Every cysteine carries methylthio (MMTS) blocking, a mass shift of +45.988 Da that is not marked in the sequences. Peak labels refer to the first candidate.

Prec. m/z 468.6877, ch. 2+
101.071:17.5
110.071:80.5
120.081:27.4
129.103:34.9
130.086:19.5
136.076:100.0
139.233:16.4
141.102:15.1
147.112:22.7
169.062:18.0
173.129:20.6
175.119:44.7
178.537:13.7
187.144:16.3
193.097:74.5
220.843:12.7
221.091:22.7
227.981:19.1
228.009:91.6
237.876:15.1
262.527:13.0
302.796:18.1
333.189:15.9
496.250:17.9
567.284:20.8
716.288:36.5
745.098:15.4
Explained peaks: 175.119 [y1]; 333.189 [y3]; 496.250 [y4]; 567.284 [y5]; 716.288 [y6]; 221.091 [b2]; 193.097 [a2]; 136.076 [imm(Y)]
Best hit: GYCAYGTR (prob. 99%)
PTMs: only the fixed ones
Chemical formula: C39H57N11O12S2
Theoretical neutral mass: 935.3630 Da
Error: -2.3 ppm
Share of listed intensity explained: 41%
Bond coverage: 5 of 7
Protein: E3 ubiquitin-protein ligase makorin-2 (MKRN2, Q9H000)
Observed mass: 935.361 Da
Order taken from the database: G1-Y2, G6-T7

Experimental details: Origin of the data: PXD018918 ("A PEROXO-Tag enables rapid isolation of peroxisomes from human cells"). The sample was sourced from Homo sapiens. Recorded for this sample: strain: HEK293T; material: whole-cell lysate; extract: none (whole-cell digest); pool: Control-PEROXO and HA-PEROXO cells combined, high pH fractionated. Digestion enzyme: trypsin. Instrument used: Q Exactive HF-X.